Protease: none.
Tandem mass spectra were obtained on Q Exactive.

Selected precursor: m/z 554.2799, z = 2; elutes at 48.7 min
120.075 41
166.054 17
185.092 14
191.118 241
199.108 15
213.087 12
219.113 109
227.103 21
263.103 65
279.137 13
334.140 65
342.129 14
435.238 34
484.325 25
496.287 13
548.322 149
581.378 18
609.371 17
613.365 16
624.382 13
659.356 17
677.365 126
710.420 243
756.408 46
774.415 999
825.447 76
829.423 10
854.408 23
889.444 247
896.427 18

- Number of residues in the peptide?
  9 amino acid residues.

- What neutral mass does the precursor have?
  Neutral mass: 1106.545 Da; formula: (m/z − 1.00728) × 2.

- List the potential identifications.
  AFDPELRIM[Oxidation]
Reliability: 99%
Alternative assignments: -

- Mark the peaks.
  y1 166.054
y2 279.137
y3 435.238
y4 548.322
y5 677.365
y6 774.415
y7 889.444
b2 219.113
b3 334.140
b7 829.423
y4-CH4SO 484.325
y5-CH4SO 613.365
y5-H2O 659.356
y6-CH4SO 710.420
y6-H2O 756.408
y7-CH4SO 825.447
a2 191.118
int(DP-CO) 185.092
int(PE-CO) 199.108
int(DP) 213.087
int(PE) 227.103
int(FD) 263.103
int(DPE) 342.129
int(PELR) 496.287
int(PELRI) 609.371

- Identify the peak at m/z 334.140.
  m/z 334.140 = b3; the first 3 residues (AFD), charge 1+.

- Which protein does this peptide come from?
  Lethal(2) giant larvae protein homolog 1 (LLGL1, Q15334), residues 41 to 49.

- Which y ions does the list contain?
  y1, y2, y3, y4, y5, y6 and y7.

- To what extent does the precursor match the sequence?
  We calculate m/z 554.2788, so the error is +2.0 ppm.